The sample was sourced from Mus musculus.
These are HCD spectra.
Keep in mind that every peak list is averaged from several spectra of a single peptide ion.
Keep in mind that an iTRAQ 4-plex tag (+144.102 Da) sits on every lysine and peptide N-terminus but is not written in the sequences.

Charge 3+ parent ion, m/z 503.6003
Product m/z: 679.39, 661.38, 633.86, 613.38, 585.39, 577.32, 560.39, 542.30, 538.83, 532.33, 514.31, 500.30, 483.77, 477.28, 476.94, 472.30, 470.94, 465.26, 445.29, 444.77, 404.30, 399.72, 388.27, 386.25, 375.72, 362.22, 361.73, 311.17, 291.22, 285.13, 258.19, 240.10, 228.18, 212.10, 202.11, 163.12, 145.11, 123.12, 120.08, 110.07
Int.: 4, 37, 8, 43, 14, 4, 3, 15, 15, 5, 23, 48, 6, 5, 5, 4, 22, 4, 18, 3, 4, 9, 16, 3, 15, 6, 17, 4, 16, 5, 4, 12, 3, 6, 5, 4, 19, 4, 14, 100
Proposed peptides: {"LAGNLHFS(ph)GPK": "almost certain, 99%"}
Theoretical neutral mass: 1507.7792 Da | Matched intensity: 76% | Order not fixed by the main ion series: A2-G3, F7-S8
Assignments:
- immonium H, 110.07
- immonium F, 120.08
- tag ion, 145.11
- b1, 258.19
- HF internal, 285.13
- y1, 291.22
- b6^2+, 375.72
- b3, 386.25
- y2, 388.27
- y6-H3PO4^2+, 399.72
- y3, 445.29
- precursor-H3PO4^3+, 470.94
- a4, 472.30
- b8-H3PO4^2+, 483.77
- b4, 500.30
- y4-H3PO4, 514.31
- y10-H3PO4^2+, 577.32
- a5, 585.39
- b5, 613.38
- y5-H3PO4, 661.38